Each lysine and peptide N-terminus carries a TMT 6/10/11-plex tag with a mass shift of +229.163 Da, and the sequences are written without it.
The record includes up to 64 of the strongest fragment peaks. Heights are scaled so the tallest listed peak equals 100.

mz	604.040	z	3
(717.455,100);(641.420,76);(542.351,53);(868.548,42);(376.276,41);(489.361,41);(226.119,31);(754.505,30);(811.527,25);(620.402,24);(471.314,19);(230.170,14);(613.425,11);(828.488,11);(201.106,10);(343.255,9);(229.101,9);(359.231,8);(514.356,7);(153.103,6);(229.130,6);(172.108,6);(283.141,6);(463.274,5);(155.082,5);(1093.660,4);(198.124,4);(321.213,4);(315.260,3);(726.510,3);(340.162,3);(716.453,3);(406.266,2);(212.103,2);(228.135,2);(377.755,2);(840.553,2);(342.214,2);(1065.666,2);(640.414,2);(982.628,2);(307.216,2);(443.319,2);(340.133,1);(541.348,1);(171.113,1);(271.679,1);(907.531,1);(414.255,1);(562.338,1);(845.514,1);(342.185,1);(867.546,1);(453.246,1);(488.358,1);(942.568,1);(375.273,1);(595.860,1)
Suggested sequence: LQAVIGGPQPMIK (99%)
Elemental formula: C77[13C]8H146N18[15N]2O20S
Matched intensity: 93%
Bonds covered: 12 of 12
Neutral mass: 1809.098 Da
Stretches of unproven order: none
Peak assignments:
(717.455,100) y4;(641.420,76) b4;(542.351,53) b3;(868.548,42) b7;(376.276,41) y1;(489.361,41) y2;(226.119,31) internal PQ;(754.505,30) b5;(811.527,25) b6;(620.402,24) y3;(471.314,19) b2;(230.170,14) whole tag;(613.425,11) a4;(828.488,11) y5-NH3;(201.106,10) internal PM-CO;(343.255,9) b1;(229.101,9) internal PM;(359.231,8) y4^2+;(514.356,7) a3;(153.103,6) ?;(229.130,6) ?;(172.108,6) ?;(283.141,6) internal GPQ;(463.274,5) y6-NH3^2+;(155.082,5) internal GP;(1093.660,4) b9;(198.124,4) internal PQ-CO;(321.213,4) ?;(315.260,3) a1;(726.510,3) a5;(340.162,3) internal GGPQ;(716.453,3) ?;(406.266,2) ?;(212.103,2) internal GGP;(228.135,2) internal IGG;(377.755,2) ?;(840.553,2) a7;(342.214,2) ?;(1065.666,2) a9;(640.414,2) ?;(982.628,2) ?;(307.216,2) ?;(443.319,2) a2;(340.133,1) ?;(541.348,1) ?;(171.113,1) internal AV;(271.679,1) ?;(907.531,1) ?;(414.255,1) ?;(562.338,1) ?;(845.514,1) y5;(342.185,1) internal PMI;(867.546,1) ?;(453.246,1) ?;(488.358,1) ?;(942.568,1) y6;(375.273,1) ?;(595.860,1) ?

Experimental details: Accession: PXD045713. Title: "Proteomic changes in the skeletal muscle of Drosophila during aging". Species sampled: Drosophila melanogaster. Conditions of this sample: run type: fraction series; strain: w1118; material: thorax (skeletal muscle), male; mixed conditions: age 1 week and 8 weeks; fraction: 15. The protein sample was treated with trypsin for digestion. MS instrument: Orbitrap Fusion | fragmentation: HCD.